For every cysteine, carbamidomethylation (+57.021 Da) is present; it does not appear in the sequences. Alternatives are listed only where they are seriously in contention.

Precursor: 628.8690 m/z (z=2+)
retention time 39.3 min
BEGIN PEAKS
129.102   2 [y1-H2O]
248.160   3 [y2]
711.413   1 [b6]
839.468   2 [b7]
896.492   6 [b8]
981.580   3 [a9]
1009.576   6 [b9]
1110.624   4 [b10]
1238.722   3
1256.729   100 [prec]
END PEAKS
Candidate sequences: {"VLRDNIQGITK": "confident"}
PTMs: none | Calculated mass: 1255.7248 Da | Bond coverage: 5 of 10 | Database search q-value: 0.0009 | Taxon: Homo sapiens | Precursor neutral mass: 1255.723 Da | Order taken from the database: V1-I6

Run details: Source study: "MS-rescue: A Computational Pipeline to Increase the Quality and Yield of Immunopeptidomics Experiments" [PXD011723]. Sample organism: Homo sapiens. Sample conditions: strain: Jurkat; material: cells; health: T-cell acute lymphoblastic leukemia; treatment: lysis with Triton X-100; dose: 0.113% (w/v); detergent concentration: high relative to critical micelle concentration; extract: HLA class I immunoprecipitation (W6/32); fraction: pooled odd fractions. The peptides were measured without protease digestion. Mass spectrometer used: Orbitrap Fusion Lumos.